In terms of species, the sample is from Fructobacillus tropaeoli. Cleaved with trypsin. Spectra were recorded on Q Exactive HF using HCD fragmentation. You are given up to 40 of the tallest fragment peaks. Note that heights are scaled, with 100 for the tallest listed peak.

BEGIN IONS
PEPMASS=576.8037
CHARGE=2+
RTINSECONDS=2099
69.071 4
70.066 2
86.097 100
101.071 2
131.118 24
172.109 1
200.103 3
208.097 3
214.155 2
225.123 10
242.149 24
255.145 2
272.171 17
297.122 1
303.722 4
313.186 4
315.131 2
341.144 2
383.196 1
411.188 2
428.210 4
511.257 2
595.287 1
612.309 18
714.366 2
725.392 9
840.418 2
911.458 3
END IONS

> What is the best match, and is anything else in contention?
IQADLPNEPR (secure, 99%)

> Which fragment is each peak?
70.066	P immonium
86.097	L/I immonium
101.071	Q immonium
172.109	int QA-CO
200.103	int QA
214.155	a2
225.123	b2-NH3
242.149	b2
255.145	y2-NH3
272.171	y2
313.186	b3
315.131	int QAD
341.144	int PNE
411.188	b4-NH3
428.210	b4
511.257	y9-H2O^2+
595.287	y5-NH3
612.309	y5
725.392	y6
840.418	y7
911.458	y8

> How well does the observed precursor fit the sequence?
The deviation from the calculated m/z of 576.8040 is -0.6 ppm.